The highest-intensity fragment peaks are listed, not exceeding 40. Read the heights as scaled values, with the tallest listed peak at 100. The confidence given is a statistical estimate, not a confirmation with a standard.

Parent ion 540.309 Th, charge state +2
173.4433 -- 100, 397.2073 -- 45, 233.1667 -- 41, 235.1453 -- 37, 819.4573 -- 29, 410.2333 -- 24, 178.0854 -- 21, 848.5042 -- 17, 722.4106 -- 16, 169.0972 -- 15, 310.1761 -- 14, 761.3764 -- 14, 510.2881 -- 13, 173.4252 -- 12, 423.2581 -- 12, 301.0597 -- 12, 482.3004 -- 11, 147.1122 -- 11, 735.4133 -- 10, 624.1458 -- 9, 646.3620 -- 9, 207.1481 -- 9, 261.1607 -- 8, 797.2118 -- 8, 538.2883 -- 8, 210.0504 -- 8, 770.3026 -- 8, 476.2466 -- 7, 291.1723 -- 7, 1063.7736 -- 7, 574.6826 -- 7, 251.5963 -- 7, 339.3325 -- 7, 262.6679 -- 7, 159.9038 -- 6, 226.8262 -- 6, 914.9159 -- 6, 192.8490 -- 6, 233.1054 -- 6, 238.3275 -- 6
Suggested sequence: IFPAIDIYK
P(correct): 0.99
Modified residues: none
Formula: C54H82N10O13
Theoretical neutral mass: 1078.6063 Da
Explained intensity: 36%
Bond coverage: 6 of 8
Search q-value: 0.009
Source protein: Transcription termination factor Rho (rho, Q180Y6)
Precursor neutral mass: 1078.603 Da
Fragment ions:
y(1)	147.1122
y(2)	310.1761
y(3)	423.2581
y(4)	538.2883
y(6)	722.4106
y(7)	819.4573
y(7)^2+	410.2333
b(2)	261.1607
a(2)	233.1667
internal PAID	397.2073
internal PAIDI	510.2881

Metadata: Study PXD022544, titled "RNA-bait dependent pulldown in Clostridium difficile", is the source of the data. The specimen is from Clostridioides difficile 630. Conditions of this sample: strain: 630; material: cell lysate; extract: RNA-bait pull-down eluate (streptavidin beads). The proteins had been digested by trypsin. Precursors were fragmented using HCD; instrument: Orbitrap Fusion.